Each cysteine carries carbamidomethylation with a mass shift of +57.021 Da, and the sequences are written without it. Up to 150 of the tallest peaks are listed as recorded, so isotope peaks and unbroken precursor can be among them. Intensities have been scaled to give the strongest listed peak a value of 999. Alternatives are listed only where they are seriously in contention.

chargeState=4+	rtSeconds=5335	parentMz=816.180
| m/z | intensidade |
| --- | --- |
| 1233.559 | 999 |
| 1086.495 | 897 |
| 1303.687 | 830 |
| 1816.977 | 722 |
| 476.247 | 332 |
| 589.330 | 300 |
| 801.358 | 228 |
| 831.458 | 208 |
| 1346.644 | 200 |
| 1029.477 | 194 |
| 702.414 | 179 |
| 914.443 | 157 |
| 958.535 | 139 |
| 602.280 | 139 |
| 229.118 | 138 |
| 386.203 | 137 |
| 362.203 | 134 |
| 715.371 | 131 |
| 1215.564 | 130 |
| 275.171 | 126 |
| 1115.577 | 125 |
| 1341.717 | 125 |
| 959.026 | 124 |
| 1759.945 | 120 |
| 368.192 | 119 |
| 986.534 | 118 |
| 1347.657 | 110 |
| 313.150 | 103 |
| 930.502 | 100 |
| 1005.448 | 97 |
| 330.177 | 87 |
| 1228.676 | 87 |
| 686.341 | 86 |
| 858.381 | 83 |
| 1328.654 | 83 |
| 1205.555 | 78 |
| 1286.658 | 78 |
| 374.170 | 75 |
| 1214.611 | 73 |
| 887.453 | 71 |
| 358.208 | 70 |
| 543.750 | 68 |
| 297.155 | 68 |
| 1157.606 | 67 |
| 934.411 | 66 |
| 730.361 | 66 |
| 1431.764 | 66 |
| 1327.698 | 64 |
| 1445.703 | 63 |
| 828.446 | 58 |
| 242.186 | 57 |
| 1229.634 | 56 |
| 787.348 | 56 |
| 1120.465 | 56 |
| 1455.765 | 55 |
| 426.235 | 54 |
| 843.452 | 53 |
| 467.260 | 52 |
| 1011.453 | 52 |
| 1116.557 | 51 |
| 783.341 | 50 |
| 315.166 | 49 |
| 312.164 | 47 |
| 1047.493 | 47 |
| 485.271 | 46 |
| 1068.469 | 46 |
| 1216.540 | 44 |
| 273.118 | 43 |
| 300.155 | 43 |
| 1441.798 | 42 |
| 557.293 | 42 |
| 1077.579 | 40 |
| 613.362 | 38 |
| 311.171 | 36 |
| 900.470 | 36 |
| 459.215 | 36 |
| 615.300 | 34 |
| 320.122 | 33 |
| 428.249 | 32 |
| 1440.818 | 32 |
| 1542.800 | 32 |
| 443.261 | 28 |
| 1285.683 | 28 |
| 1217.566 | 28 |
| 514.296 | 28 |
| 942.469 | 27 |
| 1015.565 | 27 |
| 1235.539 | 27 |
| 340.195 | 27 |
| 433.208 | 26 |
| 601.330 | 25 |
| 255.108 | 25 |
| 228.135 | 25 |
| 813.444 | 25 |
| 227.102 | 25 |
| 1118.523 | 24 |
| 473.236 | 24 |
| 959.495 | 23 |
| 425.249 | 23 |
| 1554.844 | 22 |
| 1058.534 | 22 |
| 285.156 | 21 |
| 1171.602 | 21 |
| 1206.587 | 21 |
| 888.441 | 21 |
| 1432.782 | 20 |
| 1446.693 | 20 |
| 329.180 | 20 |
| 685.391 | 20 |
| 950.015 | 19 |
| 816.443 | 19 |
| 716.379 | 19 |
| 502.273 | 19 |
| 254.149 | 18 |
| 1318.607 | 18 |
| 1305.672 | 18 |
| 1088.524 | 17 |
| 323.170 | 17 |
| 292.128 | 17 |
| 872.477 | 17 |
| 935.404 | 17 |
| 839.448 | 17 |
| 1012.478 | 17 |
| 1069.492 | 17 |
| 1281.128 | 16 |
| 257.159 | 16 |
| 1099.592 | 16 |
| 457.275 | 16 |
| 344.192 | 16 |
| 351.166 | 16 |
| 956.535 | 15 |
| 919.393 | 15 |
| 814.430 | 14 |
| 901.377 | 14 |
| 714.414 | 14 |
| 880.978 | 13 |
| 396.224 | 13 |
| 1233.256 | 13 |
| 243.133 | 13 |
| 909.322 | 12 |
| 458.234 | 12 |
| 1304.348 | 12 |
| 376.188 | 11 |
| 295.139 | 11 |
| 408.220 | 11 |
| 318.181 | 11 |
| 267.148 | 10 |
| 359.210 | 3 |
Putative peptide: DLAKEEDIDGFLVGGASLKPEFVEIINSKQ
Estimated confidence: 99%
Molecular formula: C146H233N35O49
Explained intensity: 68%
Bonds covered: 20 of 29
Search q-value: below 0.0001
From protein: Triosephosphate isomerase (SMACR_02004, A0A8S8ZJU5)
Taxon: Sordaria macrospora
Neutral mass: 3260.691 Da
Residues the ladder does not order: D1-L2, G15-K19, P20-V23, K29-Q30
Peak annotations: 227.102 internal PE, 228.135 internal IN, 229.118 b2, 242.186 internal LK, 243.133 internal EI, 257.159 y2-H2O, 273.118 internal GGAS, 275.171 y2, 285.156 internal VGGA, 297.155 internal INS-H2O, 300.155 b3, 311.171 internal AKE-H2O, 312.164 internal NSK-H2O, 315.166 internal INS, 318.181 internal GFL, 320.122 internal DGF, 329.180 internal AKE, 330.177 internal NSK, 344.192 y3-H2O, 362.203 y3, 374.170 internal PEF, 376.188 internal EFV, 428.249 b4, 433.208 internal IDGF, 443.261 internal INSK, 458.234 y4-H2O, 459.215 y4-NH3, 473.236 internal PEFV, 476.247 y4, 543.750 b10^2+, 557.293 b5, 589.330 y5, 602.280 internal PEFVE, 685.391 y6-NH3, 686.341 b6, 702.414 y6, 783.341 b7-H2O, 801.358 b7, 813.444 y7-H2O, 814.430 y7-NH3, 831.458 y7, 843.452 y15-NH3^2+, 900.470 y17-NH3^2+, 914.443 b8, 950.015 y18-NH3^2+, 958.535 y18^2+, 1011.453 b9-H2O, 1029.477 b9, 1086.495 b10, 1215.564 b11-H2O, 1216.540 b11-NH3, 1233.559 b11, 1285.683 y11-H2O, 1286.658 y11-NH3, 1303.687 y11, 1346.644 b12, 1347.657 b12 M+1, 1445.703 b13, 1759.945 y16, 1816.977 y17

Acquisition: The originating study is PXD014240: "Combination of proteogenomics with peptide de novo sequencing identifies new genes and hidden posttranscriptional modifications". Species: Sordaria macrospora. Sample conditions: strain: R19027 (wild type); genotype: wild type; genome: PRJNA391581; material: mycelium; time: 7 days; medium: BMM liquid medium; method: trypsin digestion, pH 8. The proteins were cleaved with trypsin.